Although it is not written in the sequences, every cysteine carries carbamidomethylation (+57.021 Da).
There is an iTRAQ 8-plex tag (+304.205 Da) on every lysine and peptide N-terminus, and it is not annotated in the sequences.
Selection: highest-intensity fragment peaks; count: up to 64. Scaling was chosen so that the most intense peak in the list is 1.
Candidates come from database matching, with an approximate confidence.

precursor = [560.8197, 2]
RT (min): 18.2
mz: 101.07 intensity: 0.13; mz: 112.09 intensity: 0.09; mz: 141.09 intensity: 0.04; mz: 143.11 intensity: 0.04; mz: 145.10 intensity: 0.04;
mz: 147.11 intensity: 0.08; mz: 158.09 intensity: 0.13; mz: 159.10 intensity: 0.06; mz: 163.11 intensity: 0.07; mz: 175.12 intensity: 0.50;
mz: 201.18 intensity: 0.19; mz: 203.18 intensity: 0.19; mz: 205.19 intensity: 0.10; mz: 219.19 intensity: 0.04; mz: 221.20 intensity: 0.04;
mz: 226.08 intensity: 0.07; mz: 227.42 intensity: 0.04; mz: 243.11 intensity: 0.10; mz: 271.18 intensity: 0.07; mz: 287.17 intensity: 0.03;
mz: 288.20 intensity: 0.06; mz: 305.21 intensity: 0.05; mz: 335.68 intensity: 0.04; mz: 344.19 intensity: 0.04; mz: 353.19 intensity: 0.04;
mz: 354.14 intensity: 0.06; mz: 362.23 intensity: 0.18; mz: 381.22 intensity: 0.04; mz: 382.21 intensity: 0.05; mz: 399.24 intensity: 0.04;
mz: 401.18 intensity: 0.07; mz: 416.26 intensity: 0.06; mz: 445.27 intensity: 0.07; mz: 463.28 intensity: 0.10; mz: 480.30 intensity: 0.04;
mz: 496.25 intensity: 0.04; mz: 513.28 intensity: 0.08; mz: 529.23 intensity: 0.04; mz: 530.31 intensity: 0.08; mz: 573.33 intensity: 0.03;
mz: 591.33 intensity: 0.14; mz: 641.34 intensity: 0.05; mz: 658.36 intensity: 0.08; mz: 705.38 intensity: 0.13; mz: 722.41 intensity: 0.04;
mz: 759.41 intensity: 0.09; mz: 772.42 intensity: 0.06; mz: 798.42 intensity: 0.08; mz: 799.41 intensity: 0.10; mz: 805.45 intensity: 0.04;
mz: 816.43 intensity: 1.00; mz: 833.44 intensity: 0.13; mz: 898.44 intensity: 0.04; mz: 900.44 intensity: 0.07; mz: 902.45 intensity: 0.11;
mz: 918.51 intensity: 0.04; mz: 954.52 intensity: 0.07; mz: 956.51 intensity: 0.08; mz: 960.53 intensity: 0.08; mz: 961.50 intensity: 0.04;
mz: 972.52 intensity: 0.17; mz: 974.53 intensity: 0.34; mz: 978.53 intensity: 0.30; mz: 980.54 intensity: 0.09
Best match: GTQNQLR
Confidence: high
Runners-up: nothing close
Modifications: only the fixed ones | Intensity explained: 34% | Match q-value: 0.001
Identified fragments:
175.12: y1
288.20: y2
416.26: y3
530.31: y4
658.36: y5
759.41: y6
362.23: b1
463.28: b2
591.33: b3
705.38: b4
833.44: b5
158.09: y1-NH3
271.18: y2-NH3
399.24: y3-NH3
513.28: y4-NH3
641.34: y5-NH3
445.27: b2-H2O
573.33: b3-H2O
805.45: a5
101.07: imm Q
112.09: imm R-NH3

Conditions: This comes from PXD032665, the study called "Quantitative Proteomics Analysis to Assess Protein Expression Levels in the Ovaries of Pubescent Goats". Biological source: Capra hircus. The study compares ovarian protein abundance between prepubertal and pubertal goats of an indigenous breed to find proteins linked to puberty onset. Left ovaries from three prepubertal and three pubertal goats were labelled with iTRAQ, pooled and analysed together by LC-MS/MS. Conditions of this sample: strain: Anhui white goat; material: ovary; itraq mix: prepubertal and pubertal ovaries. The protease here was trypsin. Mass spectrometer: Q Exactive HF.